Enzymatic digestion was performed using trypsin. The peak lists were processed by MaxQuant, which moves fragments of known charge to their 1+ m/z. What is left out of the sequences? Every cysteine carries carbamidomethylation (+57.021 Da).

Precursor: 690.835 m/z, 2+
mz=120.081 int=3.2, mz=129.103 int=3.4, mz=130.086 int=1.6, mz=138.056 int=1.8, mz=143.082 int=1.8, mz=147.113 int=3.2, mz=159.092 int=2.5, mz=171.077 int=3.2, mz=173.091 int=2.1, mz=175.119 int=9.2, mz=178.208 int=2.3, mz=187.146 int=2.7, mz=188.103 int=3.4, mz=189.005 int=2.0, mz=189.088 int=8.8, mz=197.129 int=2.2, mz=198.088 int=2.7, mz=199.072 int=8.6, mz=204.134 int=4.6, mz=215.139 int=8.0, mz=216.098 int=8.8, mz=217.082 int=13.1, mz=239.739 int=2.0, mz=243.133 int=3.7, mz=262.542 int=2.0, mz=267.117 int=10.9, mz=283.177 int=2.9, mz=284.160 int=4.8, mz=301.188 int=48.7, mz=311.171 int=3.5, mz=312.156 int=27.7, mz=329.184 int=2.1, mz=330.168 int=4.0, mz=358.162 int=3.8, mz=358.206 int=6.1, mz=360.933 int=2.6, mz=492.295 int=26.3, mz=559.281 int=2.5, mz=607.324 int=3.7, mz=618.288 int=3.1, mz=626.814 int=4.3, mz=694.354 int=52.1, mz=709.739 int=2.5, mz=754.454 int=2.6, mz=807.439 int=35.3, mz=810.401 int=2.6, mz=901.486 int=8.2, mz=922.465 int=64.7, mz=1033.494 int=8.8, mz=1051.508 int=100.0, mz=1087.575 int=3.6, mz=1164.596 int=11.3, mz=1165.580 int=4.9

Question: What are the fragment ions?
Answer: 175.119: y1, 492.295: y4, 607.324: y5, 694.354: y6, 807.439: y7, 922.465: y8, 1051.508: y9, 1164.596: y10, 217.082: b2, 330.168: b3, 1033.494: y9-H2O, 199.072: b2-H2O, 312.156: b3-H2O, 189.088: a2, 187.146: int TI-CO, 197.129: int TI-H2O, 215.139: int TI, 243.133: int IE, 358.162: int IED, 120.081: imm. F

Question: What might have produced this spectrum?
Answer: DTIEDISDGFLR
Est. probability: 0.99